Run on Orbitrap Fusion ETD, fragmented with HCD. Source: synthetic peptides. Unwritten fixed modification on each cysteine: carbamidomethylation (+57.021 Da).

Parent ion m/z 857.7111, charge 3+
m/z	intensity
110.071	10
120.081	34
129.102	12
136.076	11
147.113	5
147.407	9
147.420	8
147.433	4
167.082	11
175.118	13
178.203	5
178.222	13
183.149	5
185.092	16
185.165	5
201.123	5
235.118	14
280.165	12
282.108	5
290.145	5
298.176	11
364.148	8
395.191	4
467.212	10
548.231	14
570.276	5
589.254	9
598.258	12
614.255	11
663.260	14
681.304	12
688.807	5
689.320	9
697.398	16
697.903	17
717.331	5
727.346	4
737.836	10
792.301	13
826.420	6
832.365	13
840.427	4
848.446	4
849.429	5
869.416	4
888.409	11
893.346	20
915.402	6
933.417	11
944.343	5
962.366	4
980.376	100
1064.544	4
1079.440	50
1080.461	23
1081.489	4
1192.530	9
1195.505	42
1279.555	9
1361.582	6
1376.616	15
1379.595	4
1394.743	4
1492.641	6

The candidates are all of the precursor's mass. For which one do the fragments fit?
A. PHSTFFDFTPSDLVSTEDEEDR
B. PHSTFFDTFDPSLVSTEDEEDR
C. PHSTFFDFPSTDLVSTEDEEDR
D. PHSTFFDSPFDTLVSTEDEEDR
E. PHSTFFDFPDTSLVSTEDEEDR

Answer: B

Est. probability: 99%
Marked peaks:
110.071 → imm. H
120.081 → imm. F
167.082 → internal-PS-18
175.118 → y1
185.092 → internal-PS
201.123 → internal-SL
235.118 → b2
280.165 → internal-PSL-18
290.145 → y2
298.176 → internal-PSL
364.148 → internal-FDT
467.212 → b8^2+
548.231 → y4
570.276 → b5
589.254 → b10-18^2+
598.258 → b10^2+
663.260 → y5
681.304 → b12-18^2+
688.807 → y12^2+
717.331 → b6
737.836 → b13-18^2+
792.301 → y6
832.365 → b7
893.346 → y7
915.402 → b8-18
933.417 → b8
962.366 → y8-18
980.376 → y8
1079.440 → y9
1080.461 → b9
1192.530 → y10
1195.505 → b10
1279.555 → y11
1361.582 → b12-18
1376.616 → y12
1379.595 → b12
1492.641 → b13